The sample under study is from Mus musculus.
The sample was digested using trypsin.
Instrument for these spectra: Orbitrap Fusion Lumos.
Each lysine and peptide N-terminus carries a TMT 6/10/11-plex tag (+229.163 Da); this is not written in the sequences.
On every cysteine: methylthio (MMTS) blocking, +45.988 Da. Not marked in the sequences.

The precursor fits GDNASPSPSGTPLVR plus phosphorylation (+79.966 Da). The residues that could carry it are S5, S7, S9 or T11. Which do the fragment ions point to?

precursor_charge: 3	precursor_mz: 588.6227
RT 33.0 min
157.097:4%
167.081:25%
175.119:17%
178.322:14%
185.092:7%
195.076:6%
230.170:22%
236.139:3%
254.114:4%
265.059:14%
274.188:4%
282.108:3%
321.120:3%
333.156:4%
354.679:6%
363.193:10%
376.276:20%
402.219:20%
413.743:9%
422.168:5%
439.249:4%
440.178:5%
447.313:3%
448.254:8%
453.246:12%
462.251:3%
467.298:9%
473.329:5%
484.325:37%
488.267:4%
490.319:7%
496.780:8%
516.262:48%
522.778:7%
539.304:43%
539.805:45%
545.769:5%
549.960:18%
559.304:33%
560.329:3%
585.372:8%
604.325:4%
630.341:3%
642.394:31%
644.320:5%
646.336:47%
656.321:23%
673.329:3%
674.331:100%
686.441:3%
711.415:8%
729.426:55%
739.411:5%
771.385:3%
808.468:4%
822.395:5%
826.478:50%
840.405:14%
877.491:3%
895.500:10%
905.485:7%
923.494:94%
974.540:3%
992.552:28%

Fits S7, not S5: y10²⁺ at 545.769, b5 at 674.331 and b6 at 771.385. For y8²⁺ at 413.743, y7 at 729.426 and y8 at 826.478, S7 gives a match and placement on S9 gives none. The assignment to S7 agrees with y6 at 642.394, y7 at 729.426 and y8 at 826.478, while the assignment to T11 does not. Answer: S7 (GDNASPS(ph)PSGTPLVR).

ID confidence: 99%
Identified fragments:
674.331 b5
729.426 y7
826.478 y8
516.262 b3
646.336 a5
484.325 y4
642.394 y6
992.552 y10-H3PO4
167.081 int. SP-H2O
656.321 b5-H2O
230.170 whole tag
402.219 b2
175.119 y1
840.405 b7-H3PO4
265.059 int. PS(ph)
895.500 y9-H3PO4
467.298 y4-NH3
413.743 y8²⁺
448.254 y9-H3PO4²⁺
585.372 y5
711.415 y7-H2O
496.780 y10-H3PO4²⁺
185.092 int. SP
545.769 y10²⁺
488.267 a3
274.188 y2
808.468 y8-H2O
157.097 int. SP-CO
771.385 b6